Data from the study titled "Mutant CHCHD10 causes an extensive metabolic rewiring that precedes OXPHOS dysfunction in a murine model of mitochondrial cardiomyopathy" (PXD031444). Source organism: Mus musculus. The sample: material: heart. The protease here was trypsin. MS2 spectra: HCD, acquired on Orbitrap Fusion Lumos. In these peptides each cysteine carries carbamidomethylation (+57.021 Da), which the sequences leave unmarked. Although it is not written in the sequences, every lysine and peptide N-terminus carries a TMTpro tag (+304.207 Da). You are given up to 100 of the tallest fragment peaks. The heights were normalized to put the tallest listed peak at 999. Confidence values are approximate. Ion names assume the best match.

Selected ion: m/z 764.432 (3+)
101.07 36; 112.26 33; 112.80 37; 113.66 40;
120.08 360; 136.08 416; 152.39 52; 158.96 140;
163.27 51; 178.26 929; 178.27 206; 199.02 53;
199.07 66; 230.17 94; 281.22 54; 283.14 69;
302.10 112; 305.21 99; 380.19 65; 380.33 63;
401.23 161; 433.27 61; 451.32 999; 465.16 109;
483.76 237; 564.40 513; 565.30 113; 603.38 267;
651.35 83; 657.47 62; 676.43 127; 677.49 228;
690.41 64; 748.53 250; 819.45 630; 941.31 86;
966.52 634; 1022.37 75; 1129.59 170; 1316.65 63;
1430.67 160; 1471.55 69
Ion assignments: 451.32 (y1 +K), 564.40 (y2 +L), 677.49 (y3 +L), 748.53 (y4 +A), 433.27 (b1 +Q), 603.38 (b3 +GI), 690.41 (b4 +S), 819.45 (b5 +E), 966.52 (b6 +F), 1129.59 (b7 +Y), 1430.67 (b10 +ADD), 302.10 (internal ADD), 465.16 (internal YADD), 101.07 (Q immonium), 120.08 (F immonium), 136.08 (Y immonium), 305.21 (tag ion)
ID: QGISEFYADDIALLK
Match probability: 99%
Other possibilities: none in contention
PTMs: only the fixed ones
Elemental formula: C93[13C]14H169N19[15N]4O31
Monoisotopic mass: 2290.2706 Da
Intensity explained: 63%
Bonds covered: 11 of 14
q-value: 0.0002
Precursor neutral mass: 2290.274 Da